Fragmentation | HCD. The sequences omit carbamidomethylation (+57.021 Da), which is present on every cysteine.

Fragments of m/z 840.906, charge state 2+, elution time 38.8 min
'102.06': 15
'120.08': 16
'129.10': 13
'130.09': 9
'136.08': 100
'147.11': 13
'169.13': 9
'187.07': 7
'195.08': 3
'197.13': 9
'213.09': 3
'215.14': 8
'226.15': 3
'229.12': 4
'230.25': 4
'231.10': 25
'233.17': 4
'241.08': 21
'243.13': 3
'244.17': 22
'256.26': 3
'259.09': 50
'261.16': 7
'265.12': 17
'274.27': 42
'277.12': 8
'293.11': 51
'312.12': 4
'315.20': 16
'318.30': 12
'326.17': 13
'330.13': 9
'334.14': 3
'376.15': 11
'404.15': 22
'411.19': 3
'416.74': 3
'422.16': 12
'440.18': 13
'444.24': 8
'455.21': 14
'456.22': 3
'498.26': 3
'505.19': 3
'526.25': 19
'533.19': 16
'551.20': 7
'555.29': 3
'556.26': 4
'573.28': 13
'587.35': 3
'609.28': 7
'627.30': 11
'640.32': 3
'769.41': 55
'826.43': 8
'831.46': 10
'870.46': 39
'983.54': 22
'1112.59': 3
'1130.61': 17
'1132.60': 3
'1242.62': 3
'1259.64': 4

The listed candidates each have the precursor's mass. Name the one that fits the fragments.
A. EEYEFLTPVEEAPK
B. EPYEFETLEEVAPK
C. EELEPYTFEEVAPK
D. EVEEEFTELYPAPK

A - EEYEFLTPVEEAPK. A count of matched b and y ions gives 13 for A, 3 for B, 4 for C and 4 for D.

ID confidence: 99%
Matched peaks:
y1	147.11
y2	244.17
y3	315.20
y4	444.24
y5	573.28
y7	769.41
y8	870.46
y9	983.54
y10	1130.61
y11	1259.64
b2	259.09
b3	422.16
b4	551.20
y1-H2O	129.10
y1-NH3	130.09
y2-H2O	226.15
y5-H2O	555.29
y5-NH3	556.26
y10-H2O	1112.59
y11-NH3	1242.62
b2-H2O	241.08
b3-H2O	404.15
b4-H2O	533.19
a1	102.06
a2	231.10
PV-CO internal	169.13
PV internal	197.13
LT internal	215.14
VE internal	229.12
FL-CO internal	233.17
FL internal	261.16
EY-CO internal	265.12
EF internal	277.12
EY internal	293.11
EEA-H2O internal	312.12
PVE internal	326.17
EEA internal	330.13
YEF internal	440.18
PVEE internal	455.21
PVEEA internal	526.25
imm. F	120.08
imm. Y	136.08